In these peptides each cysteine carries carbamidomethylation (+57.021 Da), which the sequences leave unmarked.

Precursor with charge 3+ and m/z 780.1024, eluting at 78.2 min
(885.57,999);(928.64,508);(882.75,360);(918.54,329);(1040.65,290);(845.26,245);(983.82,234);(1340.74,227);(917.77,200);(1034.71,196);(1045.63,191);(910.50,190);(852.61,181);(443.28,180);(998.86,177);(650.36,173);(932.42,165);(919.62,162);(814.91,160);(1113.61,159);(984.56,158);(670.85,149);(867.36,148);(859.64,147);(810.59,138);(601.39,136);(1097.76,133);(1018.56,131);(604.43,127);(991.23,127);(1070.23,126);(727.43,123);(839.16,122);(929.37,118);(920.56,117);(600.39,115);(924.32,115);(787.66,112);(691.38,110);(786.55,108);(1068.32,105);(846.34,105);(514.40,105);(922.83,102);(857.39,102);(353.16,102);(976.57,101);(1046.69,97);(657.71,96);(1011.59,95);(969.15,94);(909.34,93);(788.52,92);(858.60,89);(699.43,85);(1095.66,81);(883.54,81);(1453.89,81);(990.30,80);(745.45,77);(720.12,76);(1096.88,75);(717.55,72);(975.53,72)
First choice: [Gln->pyro-Glu]-QKVPDVLFTTIDLPTDAVVVGK
ID confidence: 99%
Mods: cyclisation to pyroglutamate on the N-terminus | Precursor error: +0.9 ppm | Matched intensity: 32% | Observed mass: 2337.285 Da | Residues the ladder does not order: Q1-V6, L7-F8, T10-I11, P14-V18, G21-K22
Ions assigned:
885.57 → y9
845.26 → y16^2
1340.74 → b12
910.50 → b8
443.28 → y9^2
650.36 → b6
1113.61 → y11
670.85 → b12^2
1018.56 → b19^2
604.43 → b11-H2O^2
727.43 → b13^2
1068.32 → b20^2
1011.59 → b9
969.15 → b18^2
1095.66 → y11-H2O or b10-NH3
1453.89 → b13
745.45 → b7-H2O

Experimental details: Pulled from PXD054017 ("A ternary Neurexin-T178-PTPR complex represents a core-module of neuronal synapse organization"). Species in the dataset: Mus musculus and Rattus norvegicus. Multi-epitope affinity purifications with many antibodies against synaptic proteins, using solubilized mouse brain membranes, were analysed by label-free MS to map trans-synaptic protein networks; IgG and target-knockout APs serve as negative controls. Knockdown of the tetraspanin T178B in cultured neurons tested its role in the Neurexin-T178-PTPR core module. The sample: material: brain membrane fraction; treatment: affinity purification with anti-NRX1-3; method: Orbitrap Elite, CID top10. For digestion, trypsin was used. Peptide fragmentation: CID. Fragments were measured at unit resolution, so match them within 0.5 m/z.